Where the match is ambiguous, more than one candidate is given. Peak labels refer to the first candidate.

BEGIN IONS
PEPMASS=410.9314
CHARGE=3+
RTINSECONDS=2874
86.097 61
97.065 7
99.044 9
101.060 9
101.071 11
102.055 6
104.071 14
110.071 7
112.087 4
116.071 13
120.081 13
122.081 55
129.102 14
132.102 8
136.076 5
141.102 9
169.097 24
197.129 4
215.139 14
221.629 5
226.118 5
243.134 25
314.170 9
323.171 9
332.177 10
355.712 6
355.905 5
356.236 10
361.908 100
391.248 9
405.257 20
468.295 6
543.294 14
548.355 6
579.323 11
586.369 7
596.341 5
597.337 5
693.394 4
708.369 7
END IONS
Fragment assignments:
immonium L/I 86.097
immonium E 102.055
immonium R-NH3 112.087
immonium F 120.081
b3++ 221.629
precursor-NH3+++ 405.257
y4 548.355
Interpretation: RERKILIRF, 90%
Molecular formula: C56H99N19O12; Intensity explained: 20%; Bond coverage: 2 of 8; Order taken from the database: R1-R3, K4-I5, L6-F9

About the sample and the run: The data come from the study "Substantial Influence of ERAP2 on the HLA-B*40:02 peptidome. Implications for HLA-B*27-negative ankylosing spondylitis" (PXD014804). The material is from Homo sapiens. Conditions of this sample: strain: HMy2.C1R transfected with HLA-B*40:02; material: B lymphoblastoid cells; extract: HLA class I-bound peptides (W6/32 immunoaffinity, acid elution). The peptides were analyzed without enzymatic digestion. The peptide ions were fragmented by HCD; the mass spectrometer was Q Exactive.